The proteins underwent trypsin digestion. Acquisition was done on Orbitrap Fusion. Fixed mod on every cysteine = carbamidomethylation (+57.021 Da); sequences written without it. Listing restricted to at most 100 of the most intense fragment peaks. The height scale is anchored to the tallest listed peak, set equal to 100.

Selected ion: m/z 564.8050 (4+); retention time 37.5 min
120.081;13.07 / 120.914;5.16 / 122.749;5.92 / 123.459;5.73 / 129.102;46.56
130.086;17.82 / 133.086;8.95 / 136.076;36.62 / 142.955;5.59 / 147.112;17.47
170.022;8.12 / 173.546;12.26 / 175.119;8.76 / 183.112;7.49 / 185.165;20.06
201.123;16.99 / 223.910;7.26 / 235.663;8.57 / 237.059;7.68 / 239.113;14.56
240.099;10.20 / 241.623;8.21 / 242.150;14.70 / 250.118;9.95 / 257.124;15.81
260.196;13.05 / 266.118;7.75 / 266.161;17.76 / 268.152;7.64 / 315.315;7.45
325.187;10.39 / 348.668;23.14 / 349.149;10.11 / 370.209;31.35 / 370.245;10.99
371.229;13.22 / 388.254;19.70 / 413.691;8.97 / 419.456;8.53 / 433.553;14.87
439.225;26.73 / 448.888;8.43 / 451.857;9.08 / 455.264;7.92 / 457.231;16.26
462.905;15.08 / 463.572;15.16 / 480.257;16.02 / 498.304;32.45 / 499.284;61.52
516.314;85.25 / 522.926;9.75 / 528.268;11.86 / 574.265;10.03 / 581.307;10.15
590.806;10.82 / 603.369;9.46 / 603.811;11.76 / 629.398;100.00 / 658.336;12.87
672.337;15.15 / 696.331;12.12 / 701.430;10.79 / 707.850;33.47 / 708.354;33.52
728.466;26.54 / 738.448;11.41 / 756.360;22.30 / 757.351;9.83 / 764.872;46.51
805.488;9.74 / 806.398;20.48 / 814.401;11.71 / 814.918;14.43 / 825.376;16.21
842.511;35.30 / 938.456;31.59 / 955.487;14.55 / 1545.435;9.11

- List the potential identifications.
  HKDVTDELKNYANVIQQLK (0.99)

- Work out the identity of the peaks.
  y(1)-H2O: 129.102
y(1)-NH3: 130.086
Y immonium: 136.076
y(1): 147.112
int(VT-H2O): 183.112
int(VT): 201.123
int(IQ): 242.150
int(QQ): 257.124
y(2): 260.196
b(2): 266.161
b(6)++: 348.668
int(NYA): 349.149
int(IQQ): 370.209
y(3)-H2O: 370.245
y(3)-NH3: 371.229
y(3): 388.254
int(NVIQ): 455.264
b(4): 480.257
y(4)-H2O: 498.304
y(4)-NH3: 499.284
y(4): 516.314
b(5): 581.307
b(10)++: 590.806
y(5): 629.398
b(11)++: 672.337
b(6): 696.331
b(12)++: 707.850
b(12)++ iso1: 708.354
y(6): 728.466
b(13)-NH3++: 756.360
b(13)++: 764.872
b(14)++: 814.401
b(7): 825.376
y(7): 842.511
b(8): 938.456

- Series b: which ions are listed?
  b2, b4, b5, b6, b7, b8, b10, b11, b12, b13 and b14.

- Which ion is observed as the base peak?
  m/z 629.398 is due to y(5), that is, the last 5 residues (IQQLK), charge 1+.

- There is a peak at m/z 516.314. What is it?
  The signal at m/z 516.314 corresponds to y(4), namely the last 4 residues (QQLK), charge 1+.

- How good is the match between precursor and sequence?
  The calculated m/z comes out at 564.8050, for an error of 0.0 ppm.